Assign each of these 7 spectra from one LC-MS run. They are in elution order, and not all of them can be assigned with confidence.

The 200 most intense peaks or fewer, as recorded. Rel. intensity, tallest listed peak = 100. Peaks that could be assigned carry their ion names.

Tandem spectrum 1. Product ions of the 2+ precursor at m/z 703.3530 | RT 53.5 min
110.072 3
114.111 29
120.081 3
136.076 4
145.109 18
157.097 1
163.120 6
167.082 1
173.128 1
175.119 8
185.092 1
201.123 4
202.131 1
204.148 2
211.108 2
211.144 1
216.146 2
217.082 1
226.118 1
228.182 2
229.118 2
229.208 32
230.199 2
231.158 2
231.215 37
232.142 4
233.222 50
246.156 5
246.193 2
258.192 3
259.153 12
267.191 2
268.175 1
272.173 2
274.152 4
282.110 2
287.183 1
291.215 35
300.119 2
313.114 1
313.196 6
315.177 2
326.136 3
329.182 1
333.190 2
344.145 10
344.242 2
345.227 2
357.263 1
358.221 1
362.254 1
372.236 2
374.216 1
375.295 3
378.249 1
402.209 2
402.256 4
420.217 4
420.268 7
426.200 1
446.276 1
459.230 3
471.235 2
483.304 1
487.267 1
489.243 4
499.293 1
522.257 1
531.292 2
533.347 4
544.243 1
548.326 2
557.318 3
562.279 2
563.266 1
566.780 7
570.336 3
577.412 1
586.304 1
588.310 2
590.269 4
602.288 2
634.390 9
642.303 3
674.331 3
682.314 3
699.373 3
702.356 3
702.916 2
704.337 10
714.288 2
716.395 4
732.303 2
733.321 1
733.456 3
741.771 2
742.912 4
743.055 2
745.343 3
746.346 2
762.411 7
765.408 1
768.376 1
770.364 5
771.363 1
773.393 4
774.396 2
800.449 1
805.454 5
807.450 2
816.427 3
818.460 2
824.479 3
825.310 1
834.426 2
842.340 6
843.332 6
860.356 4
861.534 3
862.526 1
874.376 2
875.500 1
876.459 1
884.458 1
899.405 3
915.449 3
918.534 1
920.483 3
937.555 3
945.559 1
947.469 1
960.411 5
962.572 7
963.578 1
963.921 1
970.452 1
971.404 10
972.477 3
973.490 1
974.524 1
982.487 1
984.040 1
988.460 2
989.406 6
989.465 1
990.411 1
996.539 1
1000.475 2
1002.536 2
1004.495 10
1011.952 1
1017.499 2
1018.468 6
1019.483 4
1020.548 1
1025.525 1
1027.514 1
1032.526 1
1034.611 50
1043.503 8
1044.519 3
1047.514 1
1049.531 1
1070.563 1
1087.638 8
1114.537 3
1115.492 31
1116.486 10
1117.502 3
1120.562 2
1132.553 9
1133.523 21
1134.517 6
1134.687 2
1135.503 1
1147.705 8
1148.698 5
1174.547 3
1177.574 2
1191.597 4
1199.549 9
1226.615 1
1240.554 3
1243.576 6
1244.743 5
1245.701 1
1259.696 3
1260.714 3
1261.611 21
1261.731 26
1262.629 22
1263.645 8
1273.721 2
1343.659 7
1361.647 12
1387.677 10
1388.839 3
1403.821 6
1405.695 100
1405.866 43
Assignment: no reliable match

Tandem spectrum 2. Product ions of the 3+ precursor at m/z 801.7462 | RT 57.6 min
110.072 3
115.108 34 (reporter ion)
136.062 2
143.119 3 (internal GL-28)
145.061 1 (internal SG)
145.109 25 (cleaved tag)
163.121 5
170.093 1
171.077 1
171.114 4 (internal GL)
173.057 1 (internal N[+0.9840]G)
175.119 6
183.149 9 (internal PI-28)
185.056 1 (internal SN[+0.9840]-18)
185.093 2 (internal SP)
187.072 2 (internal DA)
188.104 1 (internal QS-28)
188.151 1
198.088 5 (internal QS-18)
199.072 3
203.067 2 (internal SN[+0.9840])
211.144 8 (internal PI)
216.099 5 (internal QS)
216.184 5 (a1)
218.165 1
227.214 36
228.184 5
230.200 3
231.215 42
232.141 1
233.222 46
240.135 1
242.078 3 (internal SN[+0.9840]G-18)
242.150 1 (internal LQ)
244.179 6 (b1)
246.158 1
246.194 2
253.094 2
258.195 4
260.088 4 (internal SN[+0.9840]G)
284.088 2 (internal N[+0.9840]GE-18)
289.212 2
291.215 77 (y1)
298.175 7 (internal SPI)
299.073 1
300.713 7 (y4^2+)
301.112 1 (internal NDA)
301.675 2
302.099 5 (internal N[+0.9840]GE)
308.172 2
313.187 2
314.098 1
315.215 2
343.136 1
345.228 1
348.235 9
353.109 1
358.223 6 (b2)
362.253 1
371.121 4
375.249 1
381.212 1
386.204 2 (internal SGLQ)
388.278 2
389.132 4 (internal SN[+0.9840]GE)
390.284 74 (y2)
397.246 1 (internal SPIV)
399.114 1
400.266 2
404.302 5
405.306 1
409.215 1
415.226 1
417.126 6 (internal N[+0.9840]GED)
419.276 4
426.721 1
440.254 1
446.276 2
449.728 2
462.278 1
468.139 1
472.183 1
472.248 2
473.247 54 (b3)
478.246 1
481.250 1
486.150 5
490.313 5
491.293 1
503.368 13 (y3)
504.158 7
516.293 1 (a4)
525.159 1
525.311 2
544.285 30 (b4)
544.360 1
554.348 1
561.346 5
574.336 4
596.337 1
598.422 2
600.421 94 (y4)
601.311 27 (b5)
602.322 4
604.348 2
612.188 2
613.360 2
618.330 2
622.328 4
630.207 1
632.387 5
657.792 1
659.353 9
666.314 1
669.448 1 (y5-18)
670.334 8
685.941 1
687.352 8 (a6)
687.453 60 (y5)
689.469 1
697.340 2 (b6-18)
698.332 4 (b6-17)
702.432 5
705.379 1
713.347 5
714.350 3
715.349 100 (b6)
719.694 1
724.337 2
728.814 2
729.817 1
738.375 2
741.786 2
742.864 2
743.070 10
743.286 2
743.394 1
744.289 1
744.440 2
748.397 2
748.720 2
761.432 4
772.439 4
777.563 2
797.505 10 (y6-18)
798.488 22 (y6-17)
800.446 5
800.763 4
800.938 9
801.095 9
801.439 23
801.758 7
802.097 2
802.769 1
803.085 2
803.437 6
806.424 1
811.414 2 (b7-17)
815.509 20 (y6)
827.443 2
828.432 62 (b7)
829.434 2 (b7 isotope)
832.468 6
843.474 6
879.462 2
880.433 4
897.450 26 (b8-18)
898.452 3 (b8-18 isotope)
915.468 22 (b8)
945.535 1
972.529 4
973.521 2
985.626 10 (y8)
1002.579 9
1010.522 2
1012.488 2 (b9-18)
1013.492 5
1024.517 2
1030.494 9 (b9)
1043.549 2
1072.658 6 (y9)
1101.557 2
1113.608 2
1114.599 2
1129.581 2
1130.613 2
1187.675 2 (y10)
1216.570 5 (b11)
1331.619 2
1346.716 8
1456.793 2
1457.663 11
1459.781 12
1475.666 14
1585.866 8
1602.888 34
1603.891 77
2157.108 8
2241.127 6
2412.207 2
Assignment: [+144.1021]-VNDAGNLSN[+0.9840]GEDSGLQSPIVK[+144.1021]
Confidence: probable, 90%
Runners-up: none
Cleavages seen: 18 of 20; Protein's organism: Neisseria gonorrhoeae

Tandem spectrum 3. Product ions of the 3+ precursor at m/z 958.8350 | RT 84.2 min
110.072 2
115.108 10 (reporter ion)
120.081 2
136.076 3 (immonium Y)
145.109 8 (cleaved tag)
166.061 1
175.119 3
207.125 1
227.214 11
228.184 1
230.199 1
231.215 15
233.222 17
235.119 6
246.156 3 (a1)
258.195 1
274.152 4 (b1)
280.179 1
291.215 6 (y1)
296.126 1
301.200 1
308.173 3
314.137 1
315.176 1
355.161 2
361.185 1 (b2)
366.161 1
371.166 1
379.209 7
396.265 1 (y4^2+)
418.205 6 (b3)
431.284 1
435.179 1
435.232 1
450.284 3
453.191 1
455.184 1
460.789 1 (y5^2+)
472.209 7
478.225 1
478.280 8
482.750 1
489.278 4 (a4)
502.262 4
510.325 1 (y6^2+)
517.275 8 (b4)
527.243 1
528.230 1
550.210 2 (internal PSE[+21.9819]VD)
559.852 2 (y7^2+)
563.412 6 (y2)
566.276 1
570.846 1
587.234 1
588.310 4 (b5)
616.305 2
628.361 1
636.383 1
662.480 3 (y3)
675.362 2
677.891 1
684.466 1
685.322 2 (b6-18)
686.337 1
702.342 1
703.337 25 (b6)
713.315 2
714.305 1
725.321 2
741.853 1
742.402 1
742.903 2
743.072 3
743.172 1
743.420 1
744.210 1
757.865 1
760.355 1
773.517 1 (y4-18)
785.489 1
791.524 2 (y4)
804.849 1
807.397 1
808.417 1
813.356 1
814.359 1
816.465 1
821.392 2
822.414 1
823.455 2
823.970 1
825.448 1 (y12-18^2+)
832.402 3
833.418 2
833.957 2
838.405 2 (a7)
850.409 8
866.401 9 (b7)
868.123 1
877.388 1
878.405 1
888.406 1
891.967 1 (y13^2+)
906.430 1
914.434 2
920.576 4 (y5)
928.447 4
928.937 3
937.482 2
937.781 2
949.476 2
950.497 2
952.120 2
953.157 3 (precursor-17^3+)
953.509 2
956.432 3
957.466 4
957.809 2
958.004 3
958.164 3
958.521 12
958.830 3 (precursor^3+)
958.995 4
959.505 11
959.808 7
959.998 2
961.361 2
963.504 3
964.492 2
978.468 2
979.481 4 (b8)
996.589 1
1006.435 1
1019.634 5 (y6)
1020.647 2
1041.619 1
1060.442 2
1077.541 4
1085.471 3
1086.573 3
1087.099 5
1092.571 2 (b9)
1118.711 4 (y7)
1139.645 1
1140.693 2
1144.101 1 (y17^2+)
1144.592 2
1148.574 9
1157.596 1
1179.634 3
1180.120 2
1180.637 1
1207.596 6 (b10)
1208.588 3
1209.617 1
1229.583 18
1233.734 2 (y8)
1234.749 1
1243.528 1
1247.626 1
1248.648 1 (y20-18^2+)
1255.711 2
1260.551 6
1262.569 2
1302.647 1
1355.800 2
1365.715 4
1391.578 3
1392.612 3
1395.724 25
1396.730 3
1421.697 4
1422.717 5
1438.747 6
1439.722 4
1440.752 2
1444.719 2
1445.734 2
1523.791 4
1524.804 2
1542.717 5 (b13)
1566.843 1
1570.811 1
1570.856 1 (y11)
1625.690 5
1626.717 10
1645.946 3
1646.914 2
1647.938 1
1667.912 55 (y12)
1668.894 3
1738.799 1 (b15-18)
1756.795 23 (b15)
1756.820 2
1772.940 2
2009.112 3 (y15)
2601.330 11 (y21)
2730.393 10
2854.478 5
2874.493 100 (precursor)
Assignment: [+144.1021]-ESGVADYILDPSEVDVVEEVK[+144.1021]K[+144.1021] + a sodium ion in place of a proton (+21.982 Da) (site open)
Confidence: probable, 90%
Runners-up: none
Protein's organism: Neisseria gonorrhoeae

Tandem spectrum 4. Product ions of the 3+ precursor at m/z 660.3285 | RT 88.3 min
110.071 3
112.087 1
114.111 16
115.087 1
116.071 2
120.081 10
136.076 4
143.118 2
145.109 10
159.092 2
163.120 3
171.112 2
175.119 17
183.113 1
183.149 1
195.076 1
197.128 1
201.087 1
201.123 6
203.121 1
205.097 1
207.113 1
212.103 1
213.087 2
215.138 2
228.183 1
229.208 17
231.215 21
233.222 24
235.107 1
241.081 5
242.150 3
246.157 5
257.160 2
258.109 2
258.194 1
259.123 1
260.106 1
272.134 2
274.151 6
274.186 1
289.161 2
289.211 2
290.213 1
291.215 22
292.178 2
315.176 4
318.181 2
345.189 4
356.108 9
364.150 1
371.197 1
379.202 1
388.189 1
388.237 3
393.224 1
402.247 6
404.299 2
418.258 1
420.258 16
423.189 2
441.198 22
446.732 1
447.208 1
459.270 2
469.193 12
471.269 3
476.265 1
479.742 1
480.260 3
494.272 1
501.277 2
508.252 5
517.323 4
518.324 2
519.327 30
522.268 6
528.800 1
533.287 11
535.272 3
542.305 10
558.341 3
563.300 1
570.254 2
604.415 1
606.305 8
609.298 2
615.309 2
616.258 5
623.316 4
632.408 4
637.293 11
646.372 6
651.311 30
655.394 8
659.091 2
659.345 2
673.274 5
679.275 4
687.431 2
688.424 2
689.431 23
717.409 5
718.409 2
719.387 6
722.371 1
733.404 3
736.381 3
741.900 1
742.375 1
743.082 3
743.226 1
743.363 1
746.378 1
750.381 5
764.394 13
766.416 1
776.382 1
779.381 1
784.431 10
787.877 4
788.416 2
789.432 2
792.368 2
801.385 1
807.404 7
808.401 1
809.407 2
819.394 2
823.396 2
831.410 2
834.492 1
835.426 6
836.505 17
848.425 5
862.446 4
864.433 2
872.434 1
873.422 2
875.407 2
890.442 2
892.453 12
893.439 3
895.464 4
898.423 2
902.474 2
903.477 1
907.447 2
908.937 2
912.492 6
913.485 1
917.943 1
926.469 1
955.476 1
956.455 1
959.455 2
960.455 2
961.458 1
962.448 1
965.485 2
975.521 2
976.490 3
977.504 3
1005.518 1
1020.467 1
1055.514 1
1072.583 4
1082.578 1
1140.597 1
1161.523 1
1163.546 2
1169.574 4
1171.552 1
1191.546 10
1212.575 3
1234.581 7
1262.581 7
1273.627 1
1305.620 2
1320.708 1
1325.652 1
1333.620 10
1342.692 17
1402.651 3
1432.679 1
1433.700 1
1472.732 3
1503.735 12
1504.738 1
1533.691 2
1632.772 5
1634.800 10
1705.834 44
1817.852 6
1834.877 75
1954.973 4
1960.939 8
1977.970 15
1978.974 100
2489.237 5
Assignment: no reliable match

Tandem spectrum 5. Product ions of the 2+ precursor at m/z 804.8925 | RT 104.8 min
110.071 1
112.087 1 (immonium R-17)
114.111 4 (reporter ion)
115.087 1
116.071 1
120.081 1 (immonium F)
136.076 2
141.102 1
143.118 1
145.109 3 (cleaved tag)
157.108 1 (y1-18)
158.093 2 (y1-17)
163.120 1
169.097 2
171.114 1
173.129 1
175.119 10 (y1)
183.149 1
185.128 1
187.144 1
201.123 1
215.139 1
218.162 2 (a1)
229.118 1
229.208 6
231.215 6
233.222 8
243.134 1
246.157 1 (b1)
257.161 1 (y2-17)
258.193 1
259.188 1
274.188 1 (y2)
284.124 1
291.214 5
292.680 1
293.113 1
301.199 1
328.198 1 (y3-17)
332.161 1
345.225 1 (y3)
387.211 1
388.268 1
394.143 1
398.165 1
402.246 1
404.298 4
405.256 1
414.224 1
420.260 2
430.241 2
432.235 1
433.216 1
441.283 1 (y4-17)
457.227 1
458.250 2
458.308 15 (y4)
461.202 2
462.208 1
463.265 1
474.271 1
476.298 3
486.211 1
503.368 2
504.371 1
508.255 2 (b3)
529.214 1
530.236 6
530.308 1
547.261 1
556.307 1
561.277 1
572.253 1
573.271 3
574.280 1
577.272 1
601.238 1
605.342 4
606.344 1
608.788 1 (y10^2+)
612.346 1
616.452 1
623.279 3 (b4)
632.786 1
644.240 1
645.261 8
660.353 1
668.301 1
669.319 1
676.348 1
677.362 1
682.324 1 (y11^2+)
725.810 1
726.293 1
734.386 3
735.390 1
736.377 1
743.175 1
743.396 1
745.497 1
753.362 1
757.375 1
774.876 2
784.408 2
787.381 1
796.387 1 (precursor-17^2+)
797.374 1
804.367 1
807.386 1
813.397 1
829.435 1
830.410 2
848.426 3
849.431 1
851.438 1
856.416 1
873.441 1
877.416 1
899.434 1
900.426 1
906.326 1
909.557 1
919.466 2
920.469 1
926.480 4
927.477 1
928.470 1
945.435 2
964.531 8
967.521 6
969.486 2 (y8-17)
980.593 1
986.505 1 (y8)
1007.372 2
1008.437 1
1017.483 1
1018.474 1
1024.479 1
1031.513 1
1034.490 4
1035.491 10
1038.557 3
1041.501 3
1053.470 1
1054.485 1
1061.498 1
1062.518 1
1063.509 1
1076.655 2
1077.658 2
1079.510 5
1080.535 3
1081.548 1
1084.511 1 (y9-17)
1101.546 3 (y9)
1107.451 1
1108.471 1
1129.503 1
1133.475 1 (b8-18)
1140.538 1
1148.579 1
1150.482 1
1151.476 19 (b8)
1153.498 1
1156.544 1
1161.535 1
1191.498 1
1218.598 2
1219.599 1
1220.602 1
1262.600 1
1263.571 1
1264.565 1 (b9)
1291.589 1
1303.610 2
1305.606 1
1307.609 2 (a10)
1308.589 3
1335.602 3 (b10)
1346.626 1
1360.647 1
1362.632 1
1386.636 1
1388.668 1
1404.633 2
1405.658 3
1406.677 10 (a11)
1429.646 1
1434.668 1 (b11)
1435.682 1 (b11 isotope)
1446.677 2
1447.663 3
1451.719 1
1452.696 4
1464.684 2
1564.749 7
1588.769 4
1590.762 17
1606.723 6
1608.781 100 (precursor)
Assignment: [+144.1021]-TFDDLFMDLAVR + a sodium ion in place of a proton (+21.982 Da) (site open)
Confidence: probable, 90%
Runners-up: none

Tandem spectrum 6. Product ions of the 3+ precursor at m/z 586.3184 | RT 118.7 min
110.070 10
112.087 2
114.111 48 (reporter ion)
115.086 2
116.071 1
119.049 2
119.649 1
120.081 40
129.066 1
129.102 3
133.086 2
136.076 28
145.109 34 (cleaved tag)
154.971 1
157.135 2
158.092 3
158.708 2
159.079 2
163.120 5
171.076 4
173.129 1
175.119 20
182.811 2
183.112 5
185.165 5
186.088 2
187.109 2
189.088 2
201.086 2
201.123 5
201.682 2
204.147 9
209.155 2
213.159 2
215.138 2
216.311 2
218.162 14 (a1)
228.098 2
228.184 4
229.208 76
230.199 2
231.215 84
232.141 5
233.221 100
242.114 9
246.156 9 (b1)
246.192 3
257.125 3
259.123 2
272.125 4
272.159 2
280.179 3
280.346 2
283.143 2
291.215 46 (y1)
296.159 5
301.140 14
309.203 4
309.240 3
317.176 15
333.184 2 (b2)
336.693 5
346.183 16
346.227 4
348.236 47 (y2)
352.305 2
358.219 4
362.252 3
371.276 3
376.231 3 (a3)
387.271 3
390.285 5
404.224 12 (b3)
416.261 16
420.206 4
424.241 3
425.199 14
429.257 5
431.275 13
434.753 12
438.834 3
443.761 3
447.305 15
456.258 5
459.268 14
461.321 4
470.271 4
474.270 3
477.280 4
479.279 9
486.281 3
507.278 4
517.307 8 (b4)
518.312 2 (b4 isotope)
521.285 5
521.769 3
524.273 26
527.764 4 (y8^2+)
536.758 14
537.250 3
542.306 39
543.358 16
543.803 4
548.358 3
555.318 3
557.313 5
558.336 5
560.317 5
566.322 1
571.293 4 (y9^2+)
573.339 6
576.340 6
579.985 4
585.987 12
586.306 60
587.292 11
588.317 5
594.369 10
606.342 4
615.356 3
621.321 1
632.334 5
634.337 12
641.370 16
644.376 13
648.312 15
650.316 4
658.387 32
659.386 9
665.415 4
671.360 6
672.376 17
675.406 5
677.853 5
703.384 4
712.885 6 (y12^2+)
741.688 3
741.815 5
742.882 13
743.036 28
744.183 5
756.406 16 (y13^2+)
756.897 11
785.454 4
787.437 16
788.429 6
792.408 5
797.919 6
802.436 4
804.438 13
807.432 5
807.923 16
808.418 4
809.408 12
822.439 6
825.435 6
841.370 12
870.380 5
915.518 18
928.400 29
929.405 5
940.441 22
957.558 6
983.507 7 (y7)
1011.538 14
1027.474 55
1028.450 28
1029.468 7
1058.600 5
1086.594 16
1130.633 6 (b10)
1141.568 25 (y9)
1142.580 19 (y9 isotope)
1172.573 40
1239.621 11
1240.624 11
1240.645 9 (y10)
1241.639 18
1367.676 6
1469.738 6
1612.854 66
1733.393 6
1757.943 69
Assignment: [+144.1021]-TSALVSAGWLQEGK[+144.1021] with a sodium ion in place of a proton (+21.982 Da); the site is not settled
Confidence: uncertain, 40%
Runners-up: none

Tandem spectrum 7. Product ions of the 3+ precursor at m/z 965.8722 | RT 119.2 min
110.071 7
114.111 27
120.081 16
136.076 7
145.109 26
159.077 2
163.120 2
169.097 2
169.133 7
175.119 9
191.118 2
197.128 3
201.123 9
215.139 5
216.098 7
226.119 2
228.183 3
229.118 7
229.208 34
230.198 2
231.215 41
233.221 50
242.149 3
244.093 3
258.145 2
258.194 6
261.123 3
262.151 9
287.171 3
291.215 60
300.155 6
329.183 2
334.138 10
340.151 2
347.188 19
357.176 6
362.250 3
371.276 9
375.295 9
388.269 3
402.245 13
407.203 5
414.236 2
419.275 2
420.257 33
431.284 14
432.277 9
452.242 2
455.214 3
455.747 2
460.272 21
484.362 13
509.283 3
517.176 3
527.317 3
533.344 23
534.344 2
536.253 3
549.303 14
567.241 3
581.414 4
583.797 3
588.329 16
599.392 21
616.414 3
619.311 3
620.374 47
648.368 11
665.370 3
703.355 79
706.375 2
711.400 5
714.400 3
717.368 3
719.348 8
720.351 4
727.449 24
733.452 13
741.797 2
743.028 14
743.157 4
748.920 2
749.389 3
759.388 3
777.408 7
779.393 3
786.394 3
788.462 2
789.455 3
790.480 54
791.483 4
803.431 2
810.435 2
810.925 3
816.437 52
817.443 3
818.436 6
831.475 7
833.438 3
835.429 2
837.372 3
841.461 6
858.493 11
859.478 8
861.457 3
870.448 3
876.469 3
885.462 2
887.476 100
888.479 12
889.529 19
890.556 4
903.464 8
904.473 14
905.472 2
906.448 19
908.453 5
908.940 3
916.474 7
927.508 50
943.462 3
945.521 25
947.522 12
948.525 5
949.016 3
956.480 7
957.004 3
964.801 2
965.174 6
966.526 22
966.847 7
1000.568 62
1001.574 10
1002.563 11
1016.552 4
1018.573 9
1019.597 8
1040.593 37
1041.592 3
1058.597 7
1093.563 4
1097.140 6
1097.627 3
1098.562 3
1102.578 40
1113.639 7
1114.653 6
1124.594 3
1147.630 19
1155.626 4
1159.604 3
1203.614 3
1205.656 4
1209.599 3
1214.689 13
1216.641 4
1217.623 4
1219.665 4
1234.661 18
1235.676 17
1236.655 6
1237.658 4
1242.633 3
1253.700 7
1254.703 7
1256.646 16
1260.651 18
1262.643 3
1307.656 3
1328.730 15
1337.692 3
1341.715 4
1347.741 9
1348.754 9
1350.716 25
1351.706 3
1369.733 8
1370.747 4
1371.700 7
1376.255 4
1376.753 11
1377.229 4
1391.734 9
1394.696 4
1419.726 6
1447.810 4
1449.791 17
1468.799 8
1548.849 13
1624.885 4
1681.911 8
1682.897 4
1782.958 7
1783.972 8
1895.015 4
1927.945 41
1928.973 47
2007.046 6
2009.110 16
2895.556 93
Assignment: unidentified

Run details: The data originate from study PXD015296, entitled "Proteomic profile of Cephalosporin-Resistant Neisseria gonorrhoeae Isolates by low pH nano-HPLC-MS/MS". organism=Neisseria gonorrhoeae. Conditions of this sample: material: cells; medium: GC agar; time: 20 h growth; extract: whole-cell lysate, tryptic peptides; itraq channels: reference strain ATCC 49226 (114) and three cephalosporin-resistant clinical isolates (115, 116, 117). Digestion: trypsin. Note that the instrument was Q Exactive.